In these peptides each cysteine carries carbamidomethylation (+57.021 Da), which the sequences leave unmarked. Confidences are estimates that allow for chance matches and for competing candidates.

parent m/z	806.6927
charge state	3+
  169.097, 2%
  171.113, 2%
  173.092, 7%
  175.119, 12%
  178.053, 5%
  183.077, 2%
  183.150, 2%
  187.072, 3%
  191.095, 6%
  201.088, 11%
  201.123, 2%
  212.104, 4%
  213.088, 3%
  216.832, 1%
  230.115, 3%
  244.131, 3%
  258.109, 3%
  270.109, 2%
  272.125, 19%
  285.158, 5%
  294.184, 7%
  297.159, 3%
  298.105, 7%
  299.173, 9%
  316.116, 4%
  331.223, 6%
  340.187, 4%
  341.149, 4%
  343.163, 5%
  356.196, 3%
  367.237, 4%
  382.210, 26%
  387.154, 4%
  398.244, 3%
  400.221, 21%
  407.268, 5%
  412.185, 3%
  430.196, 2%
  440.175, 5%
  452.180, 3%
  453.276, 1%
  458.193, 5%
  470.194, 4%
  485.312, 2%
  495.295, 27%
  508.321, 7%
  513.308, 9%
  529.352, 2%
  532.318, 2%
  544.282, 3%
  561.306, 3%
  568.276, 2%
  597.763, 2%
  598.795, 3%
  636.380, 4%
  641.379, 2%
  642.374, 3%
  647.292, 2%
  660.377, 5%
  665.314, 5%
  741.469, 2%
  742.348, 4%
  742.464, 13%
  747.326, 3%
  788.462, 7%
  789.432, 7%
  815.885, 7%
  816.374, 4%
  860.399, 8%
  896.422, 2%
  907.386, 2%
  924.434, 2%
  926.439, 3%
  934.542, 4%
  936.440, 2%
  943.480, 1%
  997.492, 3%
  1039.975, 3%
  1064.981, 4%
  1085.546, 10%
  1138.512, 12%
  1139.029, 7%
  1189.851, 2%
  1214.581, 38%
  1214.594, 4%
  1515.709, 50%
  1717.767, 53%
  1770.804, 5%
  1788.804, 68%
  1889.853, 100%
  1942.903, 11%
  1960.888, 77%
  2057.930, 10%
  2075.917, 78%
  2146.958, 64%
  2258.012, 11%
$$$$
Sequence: AAEADATASDSVDEAAGPAEEERR
Conf.: 99%
Formula: C95H152N30O44; Monoisotopic mass: 2417.0579 Da; Error: -0.7 ppm; Explained intensity: 71%; Bond coverage: 13 of 23; Source protein: DUF3710 domain-containing protein (SRIMR7_09885, A0ABY3YWY0); Location: 17-40; Taxon: Streptomyces rimosus; Order not fixed by the main ion series: S9-D10, S11-V12, A15-E22
Fragment assignments:
| m/z | ion |
|---|---|
| 175.119 | y1 |
| 331.223 | y2 |
| 1085.546 | y10 |
| 1214.581 | y11 |
| 665.314 | y12^2 |
| 1515.709 | y14 |
| 1717.767 | y16 |
| 1788.804 | y17 |
| 1889.853 | y18 |
| 1960.888 | y19 |
| 2075.917 | y20 |
| 2146.958 | y21 |
| 1138.512 | y22^2 |
| 272.125 | b3 |
| 343.163 | b4 |
| 458.193 | b5 |
| 926.439 | y8-NH3 |
| 598.795 | y11-H2O^2 |
| 1770.804 | y17-H2O |
| 1942.903 | y19-H2O |
| 2057.930 | y20-H2O |
| 1064.981 | y21-H2O^2 |
| 2258.012 | y22-H2O |
| 440.175 | b5-H2O |
| 244.131 | a3 |
| 430.196 | a5 |
| 169.097 | int(PA) |
| 173.092 | int(AT) |
| 183.077 | int(AE-H2O) |
| 187.072 | int(AD) |
| 201.088 | int(AE) |
| 258.109 | int(ADA) |
| 297.159 | int(AAGP) |
| 298.105 | int(EAD-H2O) |
| 316.116 | int(EAD) |
| 387.154 | int(AEAD) |

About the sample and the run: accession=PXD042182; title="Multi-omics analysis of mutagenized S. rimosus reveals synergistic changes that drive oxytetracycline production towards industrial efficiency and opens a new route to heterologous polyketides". The biological source of the sample is Streptomyces rimosus subsp. rimosus. Sample details: material: cells. Peptides were produced with trypsin as the protease. Spectra from Q Exactive HF. Charge deconvolution was applied to those fragments whose charge was readable.